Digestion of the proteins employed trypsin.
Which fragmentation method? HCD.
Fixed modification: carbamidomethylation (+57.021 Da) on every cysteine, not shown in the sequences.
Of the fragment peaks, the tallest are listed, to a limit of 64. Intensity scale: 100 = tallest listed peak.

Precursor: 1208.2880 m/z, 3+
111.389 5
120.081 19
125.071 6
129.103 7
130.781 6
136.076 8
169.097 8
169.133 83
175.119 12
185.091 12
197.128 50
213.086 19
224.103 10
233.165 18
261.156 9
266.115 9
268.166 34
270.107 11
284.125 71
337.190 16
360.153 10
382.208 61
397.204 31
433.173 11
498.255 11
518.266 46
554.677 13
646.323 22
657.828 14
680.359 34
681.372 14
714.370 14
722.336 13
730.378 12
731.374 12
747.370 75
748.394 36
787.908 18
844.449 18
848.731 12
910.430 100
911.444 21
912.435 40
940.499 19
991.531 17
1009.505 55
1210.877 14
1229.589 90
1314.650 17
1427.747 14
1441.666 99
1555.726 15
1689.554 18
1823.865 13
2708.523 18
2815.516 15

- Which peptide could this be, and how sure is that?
  DPAITSILEKMDIFLLPVANPDGYVYTQTQNR
Estimated confidence: very strong
Also possible: none found

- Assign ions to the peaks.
  175.12 y1 | 518.27 y4 | 646.32 y5 | 747.37 y6 | 910.43 y7 | 1009.51 y8 | 1229.59 y10 | 1441.67 y12 | 1555.73 y13 | 213.09 b2 | 284.13 b3 | 397.20 b4 | 498.26 b5 | 940.50 b9 | 1314.65 b12 | 657.83 b12²⁺ | 1427.75 b13 | 714.37 b13²⁺ | 787.91 b14²⁺ | 844.45 b15²⁺ | 266.12 b3-H2O | 680.36 b7-H2O | 185.09 a2 | 169.10 PA internal | 169.13 PV-CO internal | 197.13 PV internal | 233.17 IF-CO internal | 261.16 IF internal | 268.17 PVA internal | 270.11 PDG internal | 382.21 PVAN internal | 433.17 PDGY internal | 120.08 immonium F | 136.08 immonium Y

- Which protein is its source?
  Carboxypeptidase A4 (CPA4, Q9UI42), residues 205 to 236.

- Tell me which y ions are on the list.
  y1, y4, y5, y6, y7, y8, y10, y12 and y13.

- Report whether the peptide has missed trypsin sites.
  No cut occurred after K10, so the count is 1.

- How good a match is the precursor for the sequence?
  The theoretical value, m/z 1208.2869, yields a relative error of +0.9 ppm.